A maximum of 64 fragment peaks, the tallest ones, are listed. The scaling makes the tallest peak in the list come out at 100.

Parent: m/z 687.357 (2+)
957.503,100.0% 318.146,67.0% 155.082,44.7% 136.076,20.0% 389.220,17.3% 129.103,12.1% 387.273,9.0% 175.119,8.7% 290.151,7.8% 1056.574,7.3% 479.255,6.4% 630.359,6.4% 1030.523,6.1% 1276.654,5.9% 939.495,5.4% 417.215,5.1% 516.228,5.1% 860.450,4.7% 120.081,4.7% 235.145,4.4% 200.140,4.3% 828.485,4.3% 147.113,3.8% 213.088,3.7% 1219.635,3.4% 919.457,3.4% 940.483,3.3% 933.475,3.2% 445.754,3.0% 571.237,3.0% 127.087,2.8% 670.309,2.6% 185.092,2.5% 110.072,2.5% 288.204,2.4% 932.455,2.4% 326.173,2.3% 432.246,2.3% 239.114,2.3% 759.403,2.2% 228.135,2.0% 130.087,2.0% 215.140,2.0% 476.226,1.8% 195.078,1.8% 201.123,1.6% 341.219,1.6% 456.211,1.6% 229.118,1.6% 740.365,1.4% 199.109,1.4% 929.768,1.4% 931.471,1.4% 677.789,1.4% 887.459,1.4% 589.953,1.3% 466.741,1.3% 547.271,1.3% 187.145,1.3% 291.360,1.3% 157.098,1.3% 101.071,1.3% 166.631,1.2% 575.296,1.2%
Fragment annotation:
y1 +R	175.119
y2 +L	288.204
y3 +V	387.273
y5 +QD	630.359
y6 +E	759.403
y7 +T	860.450
y8 +P	957.503
y8++	479.255
y9 +V	1056.574
y10 +Y	1219.635
y11 +G	1276.654
b2 +PG	155.082
b3 +Y	318.146
b4 +V	417.215
y8-H2O	939.495
y8-NH3	940.483
a2	127.087
a3	290.151
a4	389.220
int PT	199.109
int PTEQ	456.211
int PTEQD	571.237
int PTEQDV	670.309
imm(Q)	101.071
imm(Y)	136.076
Shortlist:
  PGYVPTEQDVLR 99%
Elemental formula: C61H96N16O20; Backbone bonds with an ion: 10 of 11; Source protein: Guanine nucleotide-binding protein G(t) subunit alpha-1 (GNAT1, P11488); Organism: Homo sapiens; Observed mass: 1372.699 Da; Residues the ladder does not order: Q8-D9

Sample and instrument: The sample was prepared from Homo sapiens. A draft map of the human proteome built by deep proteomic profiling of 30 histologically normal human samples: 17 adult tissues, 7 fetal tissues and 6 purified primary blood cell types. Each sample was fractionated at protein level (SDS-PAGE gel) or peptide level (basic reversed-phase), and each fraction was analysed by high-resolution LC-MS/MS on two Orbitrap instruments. Recorded for this sample: clinical group: histologically normal; time: adult; material: retina; extract: SDS-PAGE gel protein fractionation; method: gel fractionation, LTQ Orbitrap Velos; fraction: 19. Fragmentation was done with HCD.